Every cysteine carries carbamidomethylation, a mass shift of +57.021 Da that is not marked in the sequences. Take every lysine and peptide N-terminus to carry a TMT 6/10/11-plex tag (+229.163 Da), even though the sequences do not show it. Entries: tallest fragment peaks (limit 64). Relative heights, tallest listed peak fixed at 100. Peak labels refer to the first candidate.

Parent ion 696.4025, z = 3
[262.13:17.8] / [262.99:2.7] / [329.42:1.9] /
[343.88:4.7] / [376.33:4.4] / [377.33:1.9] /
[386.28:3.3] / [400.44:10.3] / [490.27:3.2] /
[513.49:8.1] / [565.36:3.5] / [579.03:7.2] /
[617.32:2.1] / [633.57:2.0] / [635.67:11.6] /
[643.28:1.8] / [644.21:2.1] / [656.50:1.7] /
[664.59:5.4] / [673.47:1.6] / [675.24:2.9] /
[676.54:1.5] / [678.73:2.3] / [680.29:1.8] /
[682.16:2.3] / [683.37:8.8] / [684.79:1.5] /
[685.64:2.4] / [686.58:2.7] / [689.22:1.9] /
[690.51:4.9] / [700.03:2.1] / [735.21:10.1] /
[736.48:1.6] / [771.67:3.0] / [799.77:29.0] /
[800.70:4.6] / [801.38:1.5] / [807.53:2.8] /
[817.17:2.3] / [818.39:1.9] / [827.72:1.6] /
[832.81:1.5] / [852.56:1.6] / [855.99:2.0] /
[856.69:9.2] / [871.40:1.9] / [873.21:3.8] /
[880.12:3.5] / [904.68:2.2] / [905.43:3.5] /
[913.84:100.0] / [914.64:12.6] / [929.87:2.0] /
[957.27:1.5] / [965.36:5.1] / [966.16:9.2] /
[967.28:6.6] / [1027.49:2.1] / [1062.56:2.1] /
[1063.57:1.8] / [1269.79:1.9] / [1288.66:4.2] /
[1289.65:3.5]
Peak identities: 262.13 -> y2, 343.88 -> b2(2+), 400.44 -> b3(2+), 490.27 -> y4, 513.49 -> b5(2+), 579.03 -> b6(2+), 635.67 -> b7(2+), 686.58 -> b2, 735.21 -> b9(2+), 771.67 -> a3, 799.77 -> b10(2+) or b3, 880.12 -> y13(2+), 904.68 -> b12-H2O(2+), 913.84 -> b12(2+), 1062.56 -> y9, 1288.66 -> y11, 1289.65 -> y11 iso1
Best hit: VKIPEMLQAEIDSR
P(correct): 99%
Also possible: none found
PTMs: only the fixed ones; Calculated mass: 2086.1862 Da; Intensity explained: 60%; Bonds covered: 9 of 13; Source protein: Rho guanine nucleotide exchange factor 11 (ARHGEF11, O15085); Position in protein: 377-390; Precursor neutral mass: 2086.186 Da; Residues whose order the peaks leave open: P4-E5, Q8-A9, I11-D12, S13-R14

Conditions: Organism: Homo sapiens. Recorded for this sample: fraction: 18. The protease here was trypsin. MS instrument: Orbitrap Fusion Lumos | fragmentation: CID. Fragment m/z values are accurate only to about 0.5.